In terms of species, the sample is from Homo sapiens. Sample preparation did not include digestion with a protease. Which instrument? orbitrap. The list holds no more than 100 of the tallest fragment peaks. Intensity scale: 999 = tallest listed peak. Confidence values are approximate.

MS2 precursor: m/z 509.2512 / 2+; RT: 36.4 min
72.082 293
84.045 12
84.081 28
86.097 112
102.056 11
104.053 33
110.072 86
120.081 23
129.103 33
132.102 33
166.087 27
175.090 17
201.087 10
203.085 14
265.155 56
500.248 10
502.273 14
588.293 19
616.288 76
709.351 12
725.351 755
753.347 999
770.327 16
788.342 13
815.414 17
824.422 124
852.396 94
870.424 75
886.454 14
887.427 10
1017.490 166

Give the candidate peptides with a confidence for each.
MAERGAHVF, 0.99

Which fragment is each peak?
imm(V) (72.082) | imm(E-H2O) (84.045) | imm(E) (102.056) | imm(M) (104.053) | imm(H) (110.072) | imm(F) (120.081) | y(1) (166.087) | a(2) (175.090) | internal-AE (201.087) | b(2) (203.085) | y(2) (265.155) | p-H2O 2+ (500.248) | a(6) (588.293) | b(6) (616.288) | a(7) (725.351) | b(7) (753.347) | y(7) (815.414) | y(8) (886.454) | p (1017.490)

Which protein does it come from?
Transcription initiation factor TFIID subunit 2 (TAF2, Q6P1X5), residues 170 to 178.

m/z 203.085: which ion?
Peak m/z 203.085 -> b(2): the first 2 residues (MA), charge 1+.